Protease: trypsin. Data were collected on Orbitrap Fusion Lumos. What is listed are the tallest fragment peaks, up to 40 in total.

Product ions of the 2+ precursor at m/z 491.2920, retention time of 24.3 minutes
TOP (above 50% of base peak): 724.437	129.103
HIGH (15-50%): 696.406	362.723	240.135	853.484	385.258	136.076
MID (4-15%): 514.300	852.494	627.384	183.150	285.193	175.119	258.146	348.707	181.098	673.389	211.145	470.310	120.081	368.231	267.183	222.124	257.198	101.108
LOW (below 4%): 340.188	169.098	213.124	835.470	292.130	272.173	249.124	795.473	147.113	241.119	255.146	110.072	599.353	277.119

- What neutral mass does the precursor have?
  The expression (m/z − 1.00728) × 2 evaluates to 980.569 Da.

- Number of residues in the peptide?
  8 residues long.

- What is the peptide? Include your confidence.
  KEPLEPLR (98%)

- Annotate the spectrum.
  724.44 -> y6+, 362.72 -> y6++, 240.14 -> b2-H2O+, 853.48 -> y7+, 385.26 -> y3+, 514.30 -> y4+, 627.38 -> y5+, 183.15 -> internal-PL-CO, 175.12 -> y1+, 258.15 -> b2+, 211.15 -> internal-PL, 368.23 -> y3-NH3+, 101.11 -> a1+, 340.19 -> internal-EPL, 835.47 -> y7-H2O+, 241.12 -> b2-NH3+

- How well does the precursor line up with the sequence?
  Theoretical m/z = 491.2900, thus error = +4.0 ppm.

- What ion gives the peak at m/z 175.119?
  What appears at m/z 175.119 is y1+, namely the last residue (R), charge 1+.